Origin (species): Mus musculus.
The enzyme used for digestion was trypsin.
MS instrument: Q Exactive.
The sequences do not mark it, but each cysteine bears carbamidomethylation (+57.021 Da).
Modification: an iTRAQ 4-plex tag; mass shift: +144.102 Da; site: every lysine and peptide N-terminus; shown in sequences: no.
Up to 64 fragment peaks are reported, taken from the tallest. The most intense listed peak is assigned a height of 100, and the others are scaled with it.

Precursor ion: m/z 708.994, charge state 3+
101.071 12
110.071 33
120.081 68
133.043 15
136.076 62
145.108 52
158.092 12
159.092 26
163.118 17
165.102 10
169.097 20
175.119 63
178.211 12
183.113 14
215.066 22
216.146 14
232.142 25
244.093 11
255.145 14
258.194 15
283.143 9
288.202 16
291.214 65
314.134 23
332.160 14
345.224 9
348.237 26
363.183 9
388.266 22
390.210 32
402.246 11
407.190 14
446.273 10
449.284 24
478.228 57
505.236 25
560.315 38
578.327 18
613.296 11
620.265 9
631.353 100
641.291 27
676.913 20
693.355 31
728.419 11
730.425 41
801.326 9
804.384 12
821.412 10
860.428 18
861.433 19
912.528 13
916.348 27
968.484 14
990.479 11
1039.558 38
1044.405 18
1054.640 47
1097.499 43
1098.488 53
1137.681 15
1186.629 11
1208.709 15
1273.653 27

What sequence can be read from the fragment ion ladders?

With m/z 708.994 and charge 3+, the precursor has a neutral mass of 2123.960 Da.

The y series goes from the C-terminus, and its starting value is water plus a proton (19.018):
y1 291.214: +272.196 = K(+144.10)
y2 348.237: +57.023 = G
y3 449.284: +101.047 = T
y4 578.327: +129.043 = E
y5 693.355: +115.028 = D
y6 821.412: +128.057 = Q
y7 968.484: +147.072 = F
Going from the last y ion to the whole peptide (MH+): 1156.48 = a gap (residues unknown)

b ladder (N-terminus first), start = proton (1.007):
b2 407.190: +406.183 = maybe D + F, or D + M(+15.99), or M + M, after taking off the terminal +144.10; order not shown
b3 478.228: +71.038 = A
b4 641.291: +163.063 = Y
b5 801.326: +160.035 = C(+57.02)
b6 916.348: +115.022 = D
b7 1044.405: +128.057 = Q

Given the precursor mass, the b ion at 1044.405 and the y ion at 968.484 break bonds that are 113.09 apart: L/I

That gives [406.183]AYCDQLFQDETGK; these steps do not settle the rest. Any L could be I.

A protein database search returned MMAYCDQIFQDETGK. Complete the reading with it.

The gap of 406.183 is [iTRAQ4plex]-MM, calculated 406.183.
The whole peptide comes to 2123.957 Da, against 2123.960 measured.

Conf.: confident, 99%
Peak annotations: Q immonium 101.071 | F immonium 120.081 | C(cam) immonium 133.043 | Y immonium 136.076 | intact tag 145.108 | y1 291.214 | y2 348.237 | b2 407.190 | y3 449.284 | b3 478.228 | y4-H2O 560.315 | y4 578.327 | a4 613.296 | b4 641.291 | y5 693.355 | b5 801.326 | y6-NH3 804.384 | y6 821.412 | b6 916.348 | y7 968.484 | b7 1044.405